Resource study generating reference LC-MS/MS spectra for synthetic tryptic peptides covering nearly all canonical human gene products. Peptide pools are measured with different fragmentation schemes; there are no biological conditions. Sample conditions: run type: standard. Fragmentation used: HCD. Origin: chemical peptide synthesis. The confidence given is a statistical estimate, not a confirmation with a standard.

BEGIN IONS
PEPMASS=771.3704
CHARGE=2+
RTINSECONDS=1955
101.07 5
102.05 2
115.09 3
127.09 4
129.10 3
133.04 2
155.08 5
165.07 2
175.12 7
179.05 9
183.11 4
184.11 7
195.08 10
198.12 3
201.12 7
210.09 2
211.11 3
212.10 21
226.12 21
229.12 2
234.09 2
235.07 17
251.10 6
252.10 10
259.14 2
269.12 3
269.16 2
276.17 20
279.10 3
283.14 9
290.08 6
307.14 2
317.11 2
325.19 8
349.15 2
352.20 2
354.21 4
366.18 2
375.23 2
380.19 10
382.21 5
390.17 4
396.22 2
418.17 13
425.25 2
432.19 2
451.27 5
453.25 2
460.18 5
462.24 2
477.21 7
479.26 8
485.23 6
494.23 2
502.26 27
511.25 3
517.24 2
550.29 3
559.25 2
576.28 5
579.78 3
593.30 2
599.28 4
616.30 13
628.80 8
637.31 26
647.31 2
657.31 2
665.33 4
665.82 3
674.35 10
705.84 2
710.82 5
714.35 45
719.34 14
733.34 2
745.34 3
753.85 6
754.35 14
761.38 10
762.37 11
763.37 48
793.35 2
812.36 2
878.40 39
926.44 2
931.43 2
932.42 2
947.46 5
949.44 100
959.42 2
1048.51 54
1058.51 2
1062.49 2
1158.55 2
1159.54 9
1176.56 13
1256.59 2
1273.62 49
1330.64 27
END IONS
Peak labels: imm. Q 101.07; imm. E 102.05; PG-28 internal 127.09; PG internal 155.08; y1 175.12; a2 184.11; b2-17 195.08; PQ-28 internal 198.12; b2 212.10; PQ internal 226.12; b3-17 252.10; y2-17 259.14; b3 269.12; y2 276.17; GPQ internal 283.14; PQV internal 325.19; b4-17 349.15; b4 366.18; PGPQ internal 380.19; GPQV internal 382.21; PQVA internal 396.22; b5-17 477.21; PGPQV internal 479.26; y4-17 485.23; b5 494.23; y4 502.26; PQVAD internal 511.25; b6-17 576.28; y10-18(2+) 579.78; b6 593.30; y5-17 599.28; y5 616.30; y11-17(2+) 628.80; y11(2+) 637.31; b7-17 647.31; y12-17(2+) 657.31; y12(2+) 665.82; y13-17(2+) 705.84; y13(2+) 714.35; precursor-18(2+) 762.37; y6 763.37; y7 878.40; b9 926.44; y8-18 931.43; y8-17 932.42; y8 949.44; y9 1048.51; y10-18 1158.55; y10-17 1159.54; y10 1176.56; y11-17 1256.59; y11 1273.62; y12 1330.64
Hits:
#1 NPGPQVADFNPETR (0.99)
Modified residues: none; Molecular formula: C66H100N20O23; Monoisotopic mass: 1540.7270 Da; Bond coverage: 12 of 13; Residues the ladder does not order: P11-E12